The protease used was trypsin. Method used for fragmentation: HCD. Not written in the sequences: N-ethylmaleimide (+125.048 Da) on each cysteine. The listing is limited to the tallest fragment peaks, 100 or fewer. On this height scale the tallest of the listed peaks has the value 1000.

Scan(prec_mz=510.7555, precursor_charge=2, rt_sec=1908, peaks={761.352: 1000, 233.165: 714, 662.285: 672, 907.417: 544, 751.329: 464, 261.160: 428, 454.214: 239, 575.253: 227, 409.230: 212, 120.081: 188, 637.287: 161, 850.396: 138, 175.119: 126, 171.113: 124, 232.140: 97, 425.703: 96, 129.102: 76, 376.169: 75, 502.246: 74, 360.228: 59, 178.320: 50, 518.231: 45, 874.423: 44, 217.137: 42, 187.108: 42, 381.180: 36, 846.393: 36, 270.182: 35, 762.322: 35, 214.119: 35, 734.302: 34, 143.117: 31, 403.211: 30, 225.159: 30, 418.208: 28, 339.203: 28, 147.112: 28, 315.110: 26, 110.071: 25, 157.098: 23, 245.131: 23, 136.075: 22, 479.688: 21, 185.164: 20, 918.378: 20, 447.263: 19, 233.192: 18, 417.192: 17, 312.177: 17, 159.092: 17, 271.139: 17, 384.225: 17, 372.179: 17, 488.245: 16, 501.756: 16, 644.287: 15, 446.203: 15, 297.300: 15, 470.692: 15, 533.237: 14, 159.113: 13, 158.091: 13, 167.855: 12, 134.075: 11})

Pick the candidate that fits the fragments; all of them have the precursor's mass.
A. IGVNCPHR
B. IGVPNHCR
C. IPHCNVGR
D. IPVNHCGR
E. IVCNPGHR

A, peptide IGVNCPHR. How many b and y ions does each candidate match? 14 for A, 10 for B, 5 for C, 5 for D and 5 for E.

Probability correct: 0.99
Fragment assignments:
  175.119 y1
  312.177 y2
  409.230 y3
  637.287 y4
  751.329 y5
  376.169 y5^2
  850.396 y6
  425.703 y6^2
  907.417 y7
  454.214 y7^2
  171.113 b2
  270.182 b3
  384.225 b4
  846.393 b7
  158.091 y1-NH3
  734.302 y5-NH3
  417.192 y6-NH3^2
  143.117 a2
  502.246 precursor-NH3^2
  271.139 int(GVN)
  110.071 immonium H